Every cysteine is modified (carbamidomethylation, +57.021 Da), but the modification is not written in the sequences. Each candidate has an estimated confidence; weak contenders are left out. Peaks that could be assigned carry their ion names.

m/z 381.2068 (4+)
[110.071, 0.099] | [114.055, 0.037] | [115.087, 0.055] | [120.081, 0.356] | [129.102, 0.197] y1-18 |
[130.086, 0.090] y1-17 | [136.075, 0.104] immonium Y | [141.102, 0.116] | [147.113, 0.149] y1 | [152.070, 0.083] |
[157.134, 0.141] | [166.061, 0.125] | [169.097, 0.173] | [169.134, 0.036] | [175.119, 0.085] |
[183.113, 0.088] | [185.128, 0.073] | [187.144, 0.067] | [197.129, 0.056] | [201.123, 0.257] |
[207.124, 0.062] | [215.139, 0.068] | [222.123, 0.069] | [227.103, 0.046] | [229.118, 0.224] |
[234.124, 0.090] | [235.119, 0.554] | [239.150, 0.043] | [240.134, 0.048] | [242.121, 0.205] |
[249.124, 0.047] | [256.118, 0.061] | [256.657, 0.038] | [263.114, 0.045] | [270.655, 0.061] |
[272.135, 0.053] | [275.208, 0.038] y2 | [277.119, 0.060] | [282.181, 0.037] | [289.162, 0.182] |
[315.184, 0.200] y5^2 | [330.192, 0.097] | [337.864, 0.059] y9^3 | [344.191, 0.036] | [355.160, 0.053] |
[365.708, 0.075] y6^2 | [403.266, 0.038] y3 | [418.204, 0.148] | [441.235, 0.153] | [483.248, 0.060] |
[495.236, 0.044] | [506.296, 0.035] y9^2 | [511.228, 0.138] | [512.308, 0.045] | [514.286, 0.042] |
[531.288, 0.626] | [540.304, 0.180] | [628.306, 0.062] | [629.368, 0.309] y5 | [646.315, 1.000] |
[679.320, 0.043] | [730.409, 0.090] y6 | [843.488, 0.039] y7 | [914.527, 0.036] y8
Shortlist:
#1 SYPYPALTPEQKK 90%
Chemical formula: C71H108N16O21; Theoretical neutral mass: 1520.7875 Da; Precursor mass error: +7.0 ppm; Intensity explained: 18%; Bond coverage: 8 of 12; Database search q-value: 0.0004; Protein match: Fructose-bisphosphate aldolase (Aldoart2, A6ZI47); Order not fixed by the main ion series: S1-Y4, P9-E10

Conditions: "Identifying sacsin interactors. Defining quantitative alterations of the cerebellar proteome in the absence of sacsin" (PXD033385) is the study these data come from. Species in the dataset: Homo sapiens and Mus musculus. Protein digestion was performed with trypsin. Method used for fragmentation: HCD.